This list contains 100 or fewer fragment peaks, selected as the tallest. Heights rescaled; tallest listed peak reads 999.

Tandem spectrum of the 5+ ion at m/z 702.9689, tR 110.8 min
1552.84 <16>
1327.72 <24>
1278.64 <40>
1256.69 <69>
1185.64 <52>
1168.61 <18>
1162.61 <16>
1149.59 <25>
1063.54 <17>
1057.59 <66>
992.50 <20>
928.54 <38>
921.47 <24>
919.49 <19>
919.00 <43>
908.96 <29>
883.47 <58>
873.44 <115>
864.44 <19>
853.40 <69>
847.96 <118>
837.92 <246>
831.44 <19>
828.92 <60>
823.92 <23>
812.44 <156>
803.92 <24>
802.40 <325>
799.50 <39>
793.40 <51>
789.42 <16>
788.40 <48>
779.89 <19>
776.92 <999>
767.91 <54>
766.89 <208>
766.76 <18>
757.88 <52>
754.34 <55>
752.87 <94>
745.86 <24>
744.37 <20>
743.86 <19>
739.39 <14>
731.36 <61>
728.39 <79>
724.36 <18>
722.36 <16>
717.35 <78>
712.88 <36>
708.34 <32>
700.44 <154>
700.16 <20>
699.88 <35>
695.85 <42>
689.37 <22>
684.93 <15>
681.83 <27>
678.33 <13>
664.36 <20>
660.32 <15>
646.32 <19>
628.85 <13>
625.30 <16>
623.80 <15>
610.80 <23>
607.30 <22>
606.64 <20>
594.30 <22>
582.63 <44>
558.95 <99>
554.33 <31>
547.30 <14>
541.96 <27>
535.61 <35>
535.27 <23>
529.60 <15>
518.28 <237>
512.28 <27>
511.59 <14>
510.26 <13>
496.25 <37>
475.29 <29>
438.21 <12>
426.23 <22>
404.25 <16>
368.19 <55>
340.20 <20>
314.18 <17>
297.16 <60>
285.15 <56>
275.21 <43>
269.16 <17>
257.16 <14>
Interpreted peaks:
- a4, 257.16
- y2, 275.21
- b4, 285.15
- int AAPG, 297.16
- int PGAAA, 368.19
- y3, 404.25
- int PKAE, 426.23
- b7-H2O, 438.21
- y4, 475.29
- int PGAAAQ, 496.25
- y15³⁺, 518.28
- y16³⁺, 541.96
- int PAHAVA, 547.30
- int PKAEK, 554.33
- b9-H2O, 594.30
- b15²⁺, 610.80
- y11²⁺, 628.85
- b16²⁺, 660.32
- y12²⁺, 664.36
- b17²⁺, 695.85
- y13²⁺, 699.88
- y6, 700.44
- b18-H2O²⁺, 722.36
- y14²⁺, 728.39
- b18²⁺, 731.36
- b19-H2O²⁺, 757.88
- b19²⁺, 766.89
- y15-H2O²⁺, 767.91
- y15²⁺, 776.92
- b20-H2O²⁺, 793.40
- y7, 799.50
- b20²⁺, 802.40
- y16-NH3²⁺, 803.92
- y16²⁺, 812.44
- b21-H2O²⁺, 828.92
- b21²⁺, 837.92
- y17²⁺, 847.96
- b22-H2O²⁺, 864.44
- b22²⁺, 873.44
- y18²⁺, 883.47
- b23²⁺, 908.96
- y19²⁺, 919.00
- y8, 928.54
- y9, 1057.59
- y10-NH3, 1168.61
- y10, 1185.64
- y11, 1256.69
- y12, 1327.72
- y15, 1552.84
First choice: GLGGGGGGVTMPAHAVAAAAAAAAAPGAAAQEEVPKAEKK
Estimated confidence: near certain
Mods: none
Error: +0.9 ppm
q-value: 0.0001
Species: Trypanosoma cruzi
Observed mass: 3509.808 Da

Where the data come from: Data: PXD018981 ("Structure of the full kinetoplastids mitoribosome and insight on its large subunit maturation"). Organisms in this study: Leishmania tarentolae and Trypanosoma cruzi cruzi. Proteins precipitated in cold ammonium acetate/methanol, digested with trypsin, analysed by nanoLC-MS/MS on a Q Exactive Plus with EASY-nanoLC 1000, label-free. Proteins were proteolysed with trypsin.